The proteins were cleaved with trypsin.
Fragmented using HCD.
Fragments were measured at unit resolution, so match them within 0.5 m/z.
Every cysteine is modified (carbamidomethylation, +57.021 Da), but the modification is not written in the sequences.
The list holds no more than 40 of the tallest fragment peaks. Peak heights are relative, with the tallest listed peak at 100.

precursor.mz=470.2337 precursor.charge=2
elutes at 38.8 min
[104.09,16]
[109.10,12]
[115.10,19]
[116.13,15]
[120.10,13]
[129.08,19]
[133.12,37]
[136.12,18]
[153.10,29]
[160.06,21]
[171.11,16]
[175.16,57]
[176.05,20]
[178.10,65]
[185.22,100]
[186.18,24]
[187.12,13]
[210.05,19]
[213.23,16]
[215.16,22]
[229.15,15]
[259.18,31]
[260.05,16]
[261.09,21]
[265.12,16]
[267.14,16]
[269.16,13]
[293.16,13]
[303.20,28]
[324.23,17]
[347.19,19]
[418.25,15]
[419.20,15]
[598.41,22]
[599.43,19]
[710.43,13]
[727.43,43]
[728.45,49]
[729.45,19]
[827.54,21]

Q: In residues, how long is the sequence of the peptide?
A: Length: 7 residues.

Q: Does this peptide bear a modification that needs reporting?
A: Nope.

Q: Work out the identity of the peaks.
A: 104.09 = immonium M; 136.12 = immonium Y; 175.16 = y1; 185.22 = a2; 213.23 = b2; 324.23 = b3-H2O; 418.25 = y3-NH3; 598.41 = y4; 710.43 = y5-NH3; 727.43 = y5

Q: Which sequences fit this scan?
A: LVEYMER
Certainty: 0.90
Other possibilities: -

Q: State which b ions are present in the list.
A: b2.

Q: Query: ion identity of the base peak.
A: It is a2 at m/z 185.22: the first 2 residues (LV), charge 1+, minus CO.

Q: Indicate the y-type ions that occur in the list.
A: y1, y4 and y5.